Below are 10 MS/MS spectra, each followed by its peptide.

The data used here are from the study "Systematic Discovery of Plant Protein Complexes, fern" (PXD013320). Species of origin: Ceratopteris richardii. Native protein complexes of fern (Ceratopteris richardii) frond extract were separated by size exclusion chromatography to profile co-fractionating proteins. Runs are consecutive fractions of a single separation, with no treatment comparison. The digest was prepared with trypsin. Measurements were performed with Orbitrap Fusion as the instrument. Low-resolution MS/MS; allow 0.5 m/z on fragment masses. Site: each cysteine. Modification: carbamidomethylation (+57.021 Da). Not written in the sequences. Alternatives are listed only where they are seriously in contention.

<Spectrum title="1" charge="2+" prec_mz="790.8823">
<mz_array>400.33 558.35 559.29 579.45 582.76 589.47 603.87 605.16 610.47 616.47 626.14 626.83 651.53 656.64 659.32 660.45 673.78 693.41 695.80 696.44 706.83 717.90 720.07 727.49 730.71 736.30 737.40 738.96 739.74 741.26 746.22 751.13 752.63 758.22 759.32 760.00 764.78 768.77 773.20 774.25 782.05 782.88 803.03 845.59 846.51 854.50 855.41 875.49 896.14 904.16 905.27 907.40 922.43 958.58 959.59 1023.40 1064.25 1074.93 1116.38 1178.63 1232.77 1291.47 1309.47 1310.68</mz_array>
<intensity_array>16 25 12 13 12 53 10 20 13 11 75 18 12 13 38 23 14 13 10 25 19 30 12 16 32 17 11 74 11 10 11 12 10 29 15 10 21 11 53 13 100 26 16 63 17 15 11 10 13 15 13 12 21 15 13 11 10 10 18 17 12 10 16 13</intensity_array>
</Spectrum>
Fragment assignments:
400.33: y3 +QPR
558.35: y5 +GT
659.32: y6 +T
845.59: y8 +SV
958.58: y9 +L
616.47: y12^2 +DGT
736.30: b7
922.43: b9 +SV
1023.40: b10 +T
1309.47: b13 +GTQ
605.16: b6-18
782.05: precursor-18^2
559.29: y5+i
846.51: y8+i
Possible identities: {"FSDDGTLSVTGTQPR": "near certain, 99%"}
Theoretical neutral mass: 1579.7478 Da; Measured neutral mass: 1579.750 Da

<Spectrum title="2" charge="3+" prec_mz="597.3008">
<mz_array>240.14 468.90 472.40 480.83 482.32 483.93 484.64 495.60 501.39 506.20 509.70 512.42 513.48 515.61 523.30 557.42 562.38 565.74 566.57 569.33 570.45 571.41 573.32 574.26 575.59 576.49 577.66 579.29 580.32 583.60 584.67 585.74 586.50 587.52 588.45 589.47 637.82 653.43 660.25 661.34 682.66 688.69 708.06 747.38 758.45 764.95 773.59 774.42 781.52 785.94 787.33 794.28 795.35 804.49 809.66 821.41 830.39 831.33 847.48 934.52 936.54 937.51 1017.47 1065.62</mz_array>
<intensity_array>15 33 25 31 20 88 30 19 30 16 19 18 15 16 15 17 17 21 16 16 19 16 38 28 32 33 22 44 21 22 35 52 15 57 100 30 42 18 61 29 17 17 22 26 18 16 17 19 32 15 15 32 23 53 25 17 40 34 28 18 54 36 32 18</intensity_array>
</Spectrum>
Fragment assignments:
573.32: y5
660.25: y6 +S
773.59: y7 +L
830.39: y8 +G
472.40: y9^2 +L
794.28: y15^2
847.48: b8
480.83: b9^2 +L
1017.47: b10 +G
509.70: b10^2
565.74: b11^2 +L
787.33: b15^2
661.34: y6+i
Possible identities: {"AMEVDTTVLGLSPEEAK": "very likely, 90%"}
Theoretical neutral mass: 1788.8815 Da; Measured neutral mass: 1788.881 Da

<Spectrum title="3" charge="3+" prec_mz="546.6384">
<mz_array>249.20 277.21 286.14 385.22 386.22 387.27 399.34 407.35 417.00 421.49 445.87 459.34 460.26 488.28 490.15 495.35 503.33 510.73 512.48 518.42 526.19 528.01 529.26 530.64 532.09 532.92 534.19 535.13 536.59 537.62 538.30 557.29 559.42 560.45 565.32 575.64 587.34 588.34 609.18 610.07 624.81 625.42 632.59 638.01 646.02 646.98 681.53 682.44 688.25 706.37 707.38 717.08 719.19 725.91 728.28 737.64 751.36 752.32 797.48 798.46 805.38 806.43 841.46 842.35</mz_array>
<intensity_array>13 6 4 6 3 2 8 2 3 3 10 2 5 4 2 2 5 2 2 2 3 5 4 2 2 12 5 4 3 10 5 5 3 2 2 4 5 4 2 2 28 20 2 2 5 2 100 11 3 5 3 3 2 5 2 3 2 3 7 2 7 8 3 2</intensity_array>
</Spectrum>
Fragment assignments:
488.28: y4
587.34: y5 +V
797.48: y7 +PI
399.34: y7^2
646.02: y12^2
681.53: y13^2 +A
277.21: b2 +YI
534.19: b5 +ADA
841.46: b8 +GHI
249.20: a2
798.46: y7+i
Possible identities: {"YIADAGHIPIVLEAR": "near certain, 99%"}
Theoretical neutral mass: 1636.8937 Da; Measured neutral mass: 1636.893 Da

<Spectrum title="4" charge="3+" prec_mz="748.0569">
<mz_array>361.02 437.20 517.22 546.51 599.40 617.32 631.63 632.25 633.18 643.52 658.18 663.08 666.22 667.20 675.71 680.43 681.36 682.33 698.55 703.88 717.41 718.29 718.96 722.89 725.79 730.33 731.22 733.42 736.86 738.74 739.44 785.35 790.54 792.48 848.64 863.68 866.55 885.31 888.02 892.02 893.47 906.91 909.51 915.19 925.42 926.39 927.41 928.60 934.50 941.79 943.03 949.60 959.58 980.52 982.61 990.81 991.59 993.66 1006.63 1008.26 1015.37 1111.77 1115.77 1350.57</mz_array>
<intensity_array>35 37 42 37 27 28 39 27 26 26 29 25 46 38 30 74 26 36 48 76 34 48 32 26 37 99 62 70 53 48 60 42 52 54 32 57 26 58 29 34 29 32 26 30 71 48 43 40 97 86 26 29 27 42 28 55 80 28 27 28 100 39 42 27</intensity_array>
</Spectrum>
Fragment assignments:
361.02: y3 +VSR
517.22: y5 +GV
680.43: y6 +Y
909.51: y8 +TQ
980.52: y9 +A
631.63: b11^2
718.29: b13^2 +AT
863.68: b15^2 +QY
892.02: b16^2 +G
941.79: b17^2 +V
990.81: b18^2 +V
785.35: y14^2 or b7-17
681.36: y6+i
Possible identities: {"DLFVAQQLAEFATQYGVVSR": "very likely, 90%"}
Theoretical neutral mass: 2241.1430 Da; Measured neutral mass: 2241.149 Da

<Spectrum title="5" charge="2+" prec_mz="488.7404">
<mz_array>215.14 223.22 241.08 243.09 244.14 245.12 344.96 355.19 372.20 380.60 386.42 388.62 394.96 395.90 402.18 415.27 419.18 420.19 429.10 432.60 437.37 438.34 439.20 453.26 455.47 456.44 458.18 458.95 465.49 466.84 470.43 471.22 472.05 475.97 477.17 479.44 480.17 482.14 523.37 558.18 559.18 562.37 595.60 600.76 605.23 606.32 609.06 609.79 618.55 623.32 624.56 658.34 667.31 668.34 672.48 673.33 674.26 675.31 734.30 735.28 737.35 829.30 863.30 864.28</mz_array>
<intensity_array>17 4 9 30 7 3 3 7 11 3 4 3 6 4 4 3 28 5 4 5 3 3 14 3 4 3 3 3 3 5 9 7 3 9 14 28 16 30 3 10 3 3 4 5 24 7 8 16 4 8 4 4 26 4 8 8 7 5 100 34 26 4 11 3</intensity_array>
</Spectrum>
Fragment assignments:
419.18: y3 +PFR
605.23: y5 +GE
734.30: y6 +E
863.30: y7 +E
243.09: b2 +IE
372.20: b3 +E
429.10: b4 +G
558.18: b5 +E
402.18: y3-17
215.14: a2
420.19: y3+i
559.18: b5+i
606.32: y5+i
735.28: y6+i
864.28: y7+i
Possible identities: {"IEEGEPFR": "near certain, 98%"}
Theoretical neutral mass: 975.4662 Da; Measured neutral mass: 975.466 Da

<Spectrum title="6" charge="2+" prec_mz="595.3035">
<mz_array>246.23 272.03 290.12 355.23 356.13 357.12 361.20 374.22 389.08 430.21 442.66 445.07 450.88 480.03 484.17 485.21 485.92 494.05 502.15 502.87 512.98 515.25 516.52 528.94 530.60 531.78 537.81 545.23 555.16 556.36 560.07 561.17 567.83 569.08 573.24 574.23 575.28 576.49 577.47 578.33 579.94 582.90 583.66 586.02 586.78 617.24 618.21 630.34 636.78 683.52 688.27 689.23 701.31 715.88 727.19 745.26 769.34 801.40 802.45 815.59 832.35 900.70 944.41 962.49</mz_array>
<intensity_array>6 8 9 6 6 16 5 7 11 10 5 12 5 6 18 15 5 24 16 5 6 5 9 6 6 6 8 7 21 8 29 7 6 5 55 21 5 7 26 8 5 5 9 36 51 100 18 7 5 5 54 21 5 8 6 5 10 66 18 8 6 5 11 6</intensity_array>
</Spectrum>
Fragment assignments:
246.23: y2 +AR
374.22: y3 +Q
445.07: y4 +A
617.24: y6 +GD
688.27: y7 +A
801.40: y8 +L
290.12: b3 +ASM
389.08: b4 +V
502.15: b5 +L
573.24: b6 +A
630.34: b7 +G
745.26: b8 +D
944.41: b10 +AQ
357.12: y3-17
272.03: b3-18
484.17: b5-18
555.16: b6-18
727.19: b8-18
361.20: a4
545.23: a6
560.07: y5 or y11^2
586.78: precursor-18^2
574.23: b6+i
618.21: y6+i
689.23: y7+i
802.45: y8+i
Possible identities: {"ASMVLAGDAQAR": "near certain, 99%"}
Theoretical neutral mass: 1188.5921 Da; Measured neutral mass: 1188.592 Da

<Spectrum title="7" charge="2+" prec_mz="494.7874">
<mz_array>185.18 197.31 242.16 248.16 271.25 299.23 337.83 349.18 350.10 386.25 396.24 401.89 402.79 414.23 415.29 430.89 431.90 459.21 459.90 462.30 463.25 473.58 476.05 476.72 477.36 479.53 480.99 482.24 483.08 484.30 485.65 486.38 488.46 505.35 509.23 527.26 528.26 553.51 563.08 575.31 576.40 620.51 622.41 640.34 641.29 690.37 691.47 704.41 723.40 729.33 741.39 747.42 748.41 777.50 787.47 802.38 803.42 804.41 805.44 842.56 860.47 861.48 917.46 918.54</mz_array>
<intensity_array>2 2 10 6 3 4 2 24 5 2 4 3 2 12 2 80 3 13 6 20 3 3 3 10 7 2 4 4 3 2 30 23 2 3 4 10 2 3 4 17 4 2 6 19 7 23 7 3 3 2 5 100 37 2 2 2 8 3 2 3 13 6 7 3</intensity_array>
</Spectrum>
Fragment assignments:
248.16: y2 +TK
349.18: y3 +T
462.30: y4 +L
575.31: y5 +L
690.37: y6 +D
747.42: y7 +G
860.47: y8 +L
430.89: y8^2
917.46: y9 +G
459.21: y9^2
242.16: b3 +AGL
299.23: b4 +G
414.23: b5 +D
527.26: b6 +L
640.34: b7 +L
741.39: b8 +T
396.24: b5-18
509.23: b6-18
622.41: b7-18
723.40: b8-18
485.65: precursor-18^2
350.10: y3+i
415.29: b5+i
463.25: y4+i
528.26: b6+i
576.40: y5+i
641.29: b7+i
691.47: y6+i
748.41: y7+i
861.48: y8+i
918.54: y9+i
Possible identities: {"AGLGDLLTTK": "near certain, 99%"}
Theoretical neutral mass: 987.5601 Da; Measured neutral mass: 987.560 Da

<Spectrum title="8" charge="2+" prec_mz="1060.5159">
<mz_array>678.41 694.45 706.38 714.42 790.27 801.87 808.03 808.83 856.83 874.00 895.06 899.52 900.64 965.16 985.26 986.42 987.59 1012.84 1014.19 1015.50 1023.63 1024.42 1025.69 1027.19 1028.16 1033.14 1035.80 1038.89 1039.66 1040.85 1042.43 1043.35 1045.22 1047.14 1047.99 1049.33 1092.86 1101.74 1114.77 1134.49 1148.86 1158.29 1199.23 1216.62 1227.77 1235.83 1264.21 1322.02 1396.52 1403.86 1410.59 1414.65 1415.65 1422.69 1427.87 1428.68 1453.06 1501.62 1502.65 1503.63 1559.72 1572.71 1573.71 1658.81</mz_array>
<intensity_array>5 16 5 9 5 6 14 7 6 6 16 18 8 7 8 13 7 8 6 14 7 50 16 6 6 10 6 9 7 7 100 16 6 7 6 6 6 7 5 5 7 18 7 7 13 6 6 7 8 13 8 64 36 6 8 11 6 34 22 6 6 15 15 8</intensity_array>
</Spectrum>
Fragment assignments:
899.52: y9
986.42: y10 +S
1216.62: y12 +DD
1414.65: y14 +PT
1501.62: y15 +S
1572.71: y16 +A
706.38: b6
1134.49: b10
1559.72: b15
1658.81: b16 +V
1396.52: y14-18
1428.68: b14-18
678.41: a6
900.64: y9+i
987.59: y10+i
1415.65: y14+i
1502.65: y15+i
1573.71: y16+i
Possible identities: {"WFDVASPTDDSPGAIVSEVK": "very likely, 90%"}
Theoretical neutral mass: 2119.0110 Da; Measured neutral mass: 2119.017 Da

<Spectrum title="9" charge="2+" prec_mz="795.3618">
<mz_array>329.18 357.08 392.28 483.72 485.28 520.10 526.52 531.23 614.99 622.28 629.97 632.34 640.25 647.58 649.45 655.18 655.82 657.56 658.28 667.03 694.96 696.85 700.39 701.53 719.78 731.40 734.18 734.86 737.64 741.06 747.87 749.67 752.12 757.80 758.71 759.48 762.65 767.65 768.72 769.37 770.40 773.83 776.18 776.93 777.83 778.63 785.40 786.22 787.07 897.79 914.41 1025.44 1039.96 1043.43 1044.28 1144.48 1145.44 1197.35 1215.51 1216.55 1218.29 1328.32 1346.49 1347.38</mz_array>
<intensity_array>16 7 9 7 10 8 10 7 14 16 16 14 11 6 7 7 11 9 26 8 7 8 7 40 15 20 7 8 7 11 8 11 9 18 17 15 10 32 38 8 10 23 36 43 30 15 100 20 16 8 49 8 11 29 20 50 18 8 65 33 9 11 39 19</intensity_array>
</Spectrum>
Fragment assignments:
785.40: y7
914.41: y8 +E
1043.43: y9 +E
1144.48: y10 +T
1215.51: y11 +A
701.53: y13^2 +SV
752.12: y14^2 +T
1346.49: b13
1025.44: y9-18
357.08: b4-18
658.28: b7-18
786.22: y7+i
1044.28: y9+i
1145.44: y10+i
1216.55: y11+i
1347.38: b13+i
Possible identities: {"STSVATEEPEDAEPK": "near certain, 99%"}
Theoretical neutral mass: 1588.7104 Da; Measured neutral mass: 1588.709 Da

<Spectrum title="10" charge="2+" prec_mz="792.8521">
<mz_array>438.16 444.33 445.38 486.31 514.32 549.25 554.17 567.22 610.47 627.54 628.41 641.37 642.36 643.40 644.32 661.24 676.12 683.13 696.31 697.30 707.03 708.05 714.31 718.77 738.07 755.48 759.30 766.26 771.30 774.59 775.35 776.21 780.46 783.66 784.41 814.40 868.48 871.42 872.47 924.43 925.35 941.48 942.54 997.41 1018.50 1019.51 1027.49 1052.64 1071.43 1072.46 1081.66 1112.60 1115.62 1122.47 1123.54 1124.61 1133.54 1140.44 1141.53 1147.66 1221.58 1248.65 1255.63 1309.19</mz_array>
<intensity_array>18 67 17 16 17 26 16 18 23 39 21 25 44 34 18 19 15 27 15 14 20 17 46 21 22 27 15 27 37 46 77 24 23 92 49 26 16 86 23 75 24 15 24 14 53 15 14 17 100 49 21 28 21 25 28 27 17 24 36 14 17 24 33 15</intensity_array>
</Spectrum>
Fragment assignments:
554.17: y4
814.40: y6 +PY
871.42: y7 +G
1018.50: y8 +F
1147.66: y9 +E
1248.65: y10 +T
438.16: b5
567.22: b6 +E
714.31: b7 +F
771.30: b8 +G
868.48: b9 +P
549.25: b6-18
696.31: b7-18
783.66: precursor-18^2
872.47: y7+i
1019.51: y8+i
Possible identities: {"(pyro)-QPGATEFGPYDYTR": "near certain, 99%"}
Theoretical neutral mass: 1583.6892 Da; Measured neutral mass: 1583.690 Da